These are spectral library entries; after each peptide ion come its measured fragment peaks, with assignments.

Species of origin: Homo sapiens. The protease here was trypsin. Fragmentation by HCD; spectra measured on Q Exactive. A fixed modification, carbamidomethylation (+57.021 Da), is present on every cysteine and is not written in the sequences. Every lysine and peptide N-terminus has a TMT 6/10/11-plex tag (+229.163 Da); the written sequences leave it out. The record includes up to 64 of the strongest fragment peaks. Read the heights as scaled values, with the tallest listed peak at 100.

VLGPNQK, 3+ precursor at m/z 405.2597
556.3654 100.0
433.2969 68.2
230.1700 39.7 = whole tag
561.3553 38.0
499.3439 37.0 = b3
329.2384 28.8 = b1
376.2755 21.0 = y1
504.3342 18.3 = y2
710.4395 18.3 = b5
301.2437 14.6 = a1
442.3222 14.4 = b2
528.3706 11.9
136.0757 6.6
155.0814 5.6
668.3823 5.5
248.1806 5.3
505.3130 5.0
682.4444 4.5 = a5
555.3629 4.2
346.7171 3.2
414.3281 3.1 = a2
653.4202 3.1
176.1598 3.0
188.1597 2.5
329.7072 2.1
432.2936 2.1
343.2539 2.0
173.1496 1.9
120.0809 1.8
186.1530 1.7
473.3282 1.7
149.0232 1.7
175.1189 1.6
229.1546 1.6
344.2129 1.6
250.1759 1.5
315.2593 1.5
229.1670 1.5
328.2355 1.5
512.3760 1.5
526.3182 1.3
212.1031 1.3
235.1442 1.3
471.3492 1.2 = a3
Estimated confidence: 0.95

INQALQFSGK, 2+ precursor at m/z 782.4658
230.1701 100.0 = whole tag
248.1806 46.2
1406.8020 28.8
585.3553 26.6 = b3
667.3984 24.8 = y4
656.3923 24.6 = b4
376.2755 24.4 = y1
343.2539 19.7 = b1
315.2590 18.6 = a1
520.3289 17.8 = y3
433.2971 17.2 = y2
795.4558 15.3 = y5
457.2960 15.3 = b2
897.5364 14.8 = b6
769.4769 14.5 = b5
1221.6798 14.4 = y9
908.5425 13.6 = y6
773.9525 13.3 = precursor-NH3++
557.3605 12.6 = a3
175.1188 11.8
188.1596 10.2
979.5753 9.7 = y7
1405.8121 9.5
120.0808 8.6 = Imm-F
628.4025 8.5
136.0756 7.4
778.4299 7.1 = y5-NH3
314.1458 6.6 = int(NQA)
1044.6040 6.4 = b7
1409.8088 5.7
176.1595 5.5
474.3226 5.1
869.5372 4.9 = a6
1389.7651 4.6
760.4072 3.6
175.1563 3.0
173.1496 2.9
427.2307 2.8 = int(NQAL)
186.1526 2.8
644.3467 2.7
690.3795 2.5
1107.6304 2.5 = y8
243.1087 2.5 = int(NQ)
489.3607 2.5
138.0547 2.2
932.5029 2.2
786.5046 2.2
1388.7721 2.0
344.2138 2.0
133.0428 2.0
715.3735 1.9
543.3085 1.9
473.3258 1.9
167.0811 1.9
472.2711 1.9
360.2804 1.9
804.4338 1.8
226.0818 1.8
773.4547 1.8 = precursor-H2O++
329.2390 1.8
1063.5581 1.8
943.2964 1.7
760.7437 1.7
429.3039 1.7 = a2
Estimated confidence: 0.99

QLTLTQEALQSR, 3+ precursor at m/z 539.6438
572.3608 100.0 = b3
358.2289 65.0 = b1
471.3131 60.1 = b2
574.3311 59.7 = y5
659.3472 55.8
657.3773 45.7
703.3734 44.2 = y6
554.3503 41.8 = b3-H2O
230.1703 41.7 = whole tag
786.4203 38.9
685.4451 37.1 = b4
175.1191 36.5 = y1
503.2940 33.8 = y4
443.2819 28.4
390.2093 23.1 = y3
831.4332 22.2 = y7
416.2617 21.7
814.4074 19.4 = y7-NH3
758.4237 19.2
248.1806 18.5
330.2335 18.1 = a1
528.3344 16.5
542.3497 15.7
262.1511 15.6 = y2
120.0810 15.0
158.0925 14.8 = y1-NH3
602.3230 14.4
768.4807 14.4 = b5-H2O
286.6839 13.4
329.2394 13.1
373.1826 12.1 = y3-NH3
230.1136 11.9 = int(TQ)
376.2763 10.9
544.3662 10.8 = a3
232.1405 10.7
786.4913 10.6 = b5
301.2437 9.8
212.1030 9.8 = int(TQ-H2O)
667.4344 9.7 = b4-H2O
242.1500 9.6 = int(LQ)
258.1086 9.4 = int(QE)
514.2849 9.3 = y9-H2O++
277.6786 8.4
671.3521 8.4
345.2248 8.3
201.0874 8.2 = int(EA)
263.6808 7.7
932.4811 7.2 = y8
315.1302 7.0
685.3633 6.7 = y6-H2O
356.1563 6.7
245.1243 6.5 = y2-NH3
157.1337 6.3
443.3180 6.3 = a2
245.0768 6.2
249.1681 6.1
197.1289 6.0
241.0820 6.0
657.4486 5.9 = a4
514.3547 5.7
355.1719 5.5
215.1140 5.5
240.0984 5.3 = int(QE-H2O)
244.0925 5.2
Estimated confidence: 0.99

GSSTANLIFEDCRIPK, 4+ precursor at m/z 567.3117
747.3821 100.0 = b6
647.3442 98.3 = y8++
451.7753 88.2 = y5++
473.3282 66.0 = y2
633.3399 45.1 = b5
562.3030 44.3 = b4
703.8858 36.4 = y9++
230.1701 27.8 = whole tag
544.2926 26.2 = b4-H2O
860.4675 23.5 = b7
376.2755 20.6 = y1
573.8096 19.8 = y7++
120.0822 16.0 = Imm-F
248.1805 15.7
719.3884 14.1 = a6
461.2554 13.9 = b3
534.3080 12.8 = a4
509.2887 12.7 = y6++
605.3455 11.6 = a5
708.2759 10.2
586.4120 10.2 = y3
374.2252 10.2 = b2
300.1122 9.9
1136.5574 9.7
1139.5640 8.6
263.6444 7.0
832.4745 6.6 = a7
308.1684 6.6
821.3585 6.5
745.4178 6.2
760.4296 5.8 = y10++
443.2464 5.7 = b3-H2O
518.2771 5.6
430.7370 5.5
1252.6466 5.4
186.0890 5.2 = int(AN)
415.1394 5.2
746.3705 5.1
249.1233 5.1 = int(FE-CO)
233.1647 5.0
200.1413 4.9 = int(NL-CO)
817.4463 4.8 = y11++
1138.5647 4.7
287.1914 4.5 = b1
254.1494 4.4
175.1206 4.2
1135.5552 4.1
276.0646 4.0 = int(DC)
646.8421 4.0
317.1387 4.0 = int(CR)
1249.6381 4.0
371.7603 3.9 = y4++
615.3313 3.9 = b5-H2O
703.3915 3.9
691.2512 3.8
744.4205 3.8
346.2285 3.8 = a2
433.2602 3.8 = a3
702.3597 3.7
451.2746 3.5
277.1175 3.5 = int(FE)
228.1360 3.5 = int(NL)
472.3267 3.3
464.7696 3.2
Estimated confidence: 0.99

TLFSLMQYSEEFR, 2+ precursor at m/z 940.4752
230.1702 100.0 = whole tag
331.2178 59.6 = b1
322.1878 57.5 = y2
791.4870 44.1 = b5
444.3028 41.4 = b2
591.3721 38.4 = b3
1725.8186 36.0
1722.8214 34.9
175.1188 33.2 = y1
1436.6500 32.4 = y11
303.2234 31.6 = a1
678.4038 31.3 = b4
922.5276 31.2 = b6
1289.5790 29.9 = y10
1549.7400 28.3 = y12
896.4332 26.9
1721.8145 26.7
120.0809 22.7 = Imm-F
1050.5846 20.3 = b7
376.2756 20.2
136.0757 19.3 = Imm-Y
597.3220 16.2
1089.4651 15.5 = y8
1650.7933 15.4
830.3662 14.8 = y6
248.1806 14.1
563.3768 13.1 = a3
1202.5537 13.0 = y9
660.3936 12.9 = b4-H2O
287.1922 8.7
158.0924 8.7 = y1-NH3
451.2312 8.3 = y3
1707.8079 8.2
305.1609 7.8 = y2-NH3
416.3074 7.6 = a2
159.0915 7.5
260.1069 7.3 = int(MQ)
190.0974 6.9
489.3591 6.8
773.4761 6.6 = b5-H2O
173.1496 6.2
1300.6709 6.0 = b9
186.1530 5.8
1558.7775 5.6 = b11
1080.5520 5.5
931.4682 5.5 = precursor-H2O++
930.3746 5.4
217.0820 5.3 = int(SE)
958.4268 5.2 = y7
569.3226 5.1
175.1564 5.1
921.5335 5.0
348.1902 4.9 = int(LFS)
763.4898 4.9 = a5
313.2081 4.8
1058.0203 4.8
667.3015 4.8 = y5
586.3127 4.7
675.9896 4.4
400.2738 4.4
441.4075 4.3
1031.4164 4.3
330.1817 4.3 = int(LFS-H2O)
207.1126 4.1
Estimated confidence: 0.99